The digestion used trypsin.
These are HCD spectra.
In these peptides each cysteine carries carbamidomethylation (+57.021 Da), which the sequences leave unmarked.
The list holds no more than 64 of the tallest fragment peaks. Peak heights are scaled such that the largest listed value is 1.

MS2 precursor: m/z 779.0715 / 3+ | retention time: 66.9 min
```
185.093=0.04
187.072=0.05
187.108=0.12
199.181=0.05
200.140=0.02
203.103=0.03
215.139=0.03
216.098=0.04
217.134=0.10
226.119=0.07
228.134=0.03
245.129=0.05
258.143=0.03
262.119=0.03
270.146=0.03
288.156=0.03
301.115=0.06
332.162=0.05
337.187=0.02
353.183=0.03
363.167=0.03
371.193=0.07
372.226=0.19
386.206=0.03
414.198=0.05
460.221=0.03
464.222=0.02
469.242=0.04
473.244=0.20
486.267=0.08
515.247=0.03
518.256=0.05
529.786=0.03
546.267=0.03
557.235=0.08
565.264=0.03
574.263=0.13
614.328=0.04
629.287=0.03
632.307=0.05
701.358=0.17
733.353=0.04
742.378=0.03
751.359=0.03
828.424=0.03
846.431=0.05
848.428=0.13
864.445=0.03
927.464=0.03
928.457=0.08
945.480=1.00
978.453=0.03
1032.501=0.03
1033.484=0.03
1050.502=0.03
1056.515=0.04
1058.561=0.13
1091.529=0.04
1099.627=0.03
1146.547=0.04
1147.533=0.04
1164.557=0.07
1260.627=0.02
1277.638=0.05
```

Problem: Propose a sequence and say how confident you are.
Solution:
- SVTTFNTLGENILPFSQNPQK	near certain

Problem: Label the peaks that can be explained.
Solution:
372.226,y3
486.267,y4
614.328,y5
701.358,y6
848.428,y7
945.480,y8
473.244,y8²⁺
1058.561,y9
529.786,y9²⁺
187.108,b2
288.156,b3
751.359,b7
864.445,b8
1050.502,b10
1164.557,b11
1277.638,b12
258.143,y2-NH3
469.242,y4-NH3
927.464,y8-H2O
928.457,y8-NH3
270.146,b3-H2O
371.193,b4-H2O
632.307,b6-H2O
733.353,b7-H2O
846.431,b8-H2O
1032.501,b10-H2O
1033.484,b10-NH3
1146.547,b11-H2O
1147.533,b11-NH3
185.093,int TT-H2O
187.072,int GE
200.140,int NI-CO
203.103,int TT
215.139,int TL
216.098,int NT
217.134,int PF-CO
226.119,int PQ
228.134,int NI
245.129,int PF
262.119,int FN
301.115,int GEN
332.162,int PFS
363.167,int TFN
386.206,int NTLG
414.198,int LGEN
460.221,int PFSQ
574.263,int PFSQN